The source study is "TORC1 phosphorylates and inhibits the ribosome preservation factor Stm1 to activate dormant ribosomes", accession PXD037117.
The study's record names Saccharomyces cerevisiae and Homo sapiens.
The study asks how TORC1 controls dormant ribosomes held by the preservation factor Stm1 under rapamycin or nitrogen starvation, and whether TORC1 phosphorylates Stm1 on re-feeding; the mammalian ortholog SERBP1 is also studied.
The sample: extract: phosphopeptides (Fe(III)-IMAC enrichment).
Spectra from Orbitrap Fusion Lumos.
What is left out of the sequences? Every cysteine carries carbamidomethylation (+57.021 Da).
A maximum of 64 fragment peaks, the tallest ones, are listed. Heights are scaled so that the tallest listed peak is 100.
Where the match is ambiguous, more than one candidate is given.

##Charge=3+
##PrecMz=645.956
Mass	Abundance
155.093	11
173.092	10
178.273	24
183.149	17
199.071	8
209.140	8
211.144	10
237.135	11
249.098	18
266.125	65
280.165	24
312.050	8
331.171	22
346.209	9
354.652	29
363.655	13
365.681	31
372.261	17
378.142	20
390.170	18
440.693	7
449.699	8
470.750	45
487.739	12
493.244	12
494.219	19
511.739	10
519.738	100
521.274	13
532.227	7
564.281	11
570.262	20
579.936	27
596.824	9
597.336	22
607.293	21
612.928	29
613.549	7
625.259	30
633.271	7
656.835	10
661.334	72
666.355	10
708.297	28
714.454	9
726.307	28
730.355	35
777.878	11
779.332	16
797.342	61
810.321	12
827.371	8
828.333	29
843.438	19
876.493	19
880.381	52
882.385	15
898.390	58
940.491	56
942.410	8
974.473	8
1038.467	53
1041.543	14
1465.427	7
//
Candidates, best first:
* HQPMMTATPLS[Phospho]PAM[Oxidation]QAK 99%
Mods: phosphorylation on S11 and oxidation on M14
Elemental formula: C78H131N22O27PS3
Calculated monoisotopic mass: 1934.8454 Da
Share of listed intensity explained: 78%
Backbone bonds with an ion: 11 of 16
Observed mass: 1934.846 Da
Residues the ladder does not order: H1-Q2, P3-M4, P9-L10, Q15-K17
Annotated peaks: 173.092 int TA, 183.149 int PL-CO, 211.144 int PL, 249.098 b2-NH3, 266.125 b2, 331.171 y6^2, 346.209 y3, 354.652 b6-H2O^2, 363.655 b6^2, 365.681 y7-H3PO4^2, 378.142 int PLS[Phospho], 390.170 b7-H2O^2, 440.693 b8-H2O^2, 449.699 b8^2, 470.750 y9-H3PO4^2, 487.739 y9-CH4SO^2, 493.244 y4, 494.219 b4, 519.738 y9^2, 521.274 y10-H3PO4^2, 532.227 int PMMTA, 564.281 y5, 570.262 y10^2, 597.336 y6-CH4SO, 625.259 b5, 633.271 int PMMTAT, 661.334 y6, 708.297 b6-H2O, 726.307 b6, 730.355 y7-H3PO4, 779.332 b7-H2O, 797.342 b7, 810.321 y7-H2O, 828.333 y7, 843.438 y8-H3PO4, 880.381 b8-H2O, 898.390 b8, 940.491 y9-H3PO4, 974.473 y9-CH4SO, 1038.467 y9, 1041.543 y10-H3PO4